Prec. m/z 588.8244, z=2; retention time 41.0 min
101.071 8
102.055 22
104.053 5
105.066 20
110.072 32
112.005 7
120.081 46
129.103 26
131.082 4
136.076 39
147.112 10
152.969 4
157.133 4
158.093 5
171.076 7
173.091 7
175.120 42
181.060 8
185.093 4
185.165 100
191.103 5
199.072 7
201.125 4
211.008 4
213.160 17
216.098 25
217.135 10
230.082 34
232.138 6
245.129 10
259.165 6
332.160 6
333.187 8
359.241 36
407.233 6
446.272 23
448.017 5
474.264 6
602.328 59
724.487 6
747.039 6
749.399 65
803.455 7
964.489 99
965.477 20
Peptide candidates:
1. VISQFGADALR (confidence 99%)
PTMs: none | Molecular formula: C52H85N15O16 | Explained intensity: 58% | Backbone bonds with an ion: 6 of 10 | Residues whose order the peaks leave open: V1-I2, S3-Q4, G6-A7, A9-L10
Fragment annotation: {"y1": 175.120, "y3": 359.241, "y4": 474.264, "y6": 602.328, "y7": 749.399, "y9": 964.489, "b2": 213.160, "y1-17": 158.093, "a2": 185.165, "internal IS": 201.125, "internal SQ": 216.098, "imm. Q": 101.071, "imm. F": 120.081}

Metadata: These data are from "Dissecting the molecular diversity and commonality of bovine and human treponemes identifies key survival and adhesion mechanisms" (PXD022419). Conditions of this sample: organism: Treponema pedis; material: cell pellet. Proteins were proteolysed with trypsin. These spectra were measured on Q Exactive.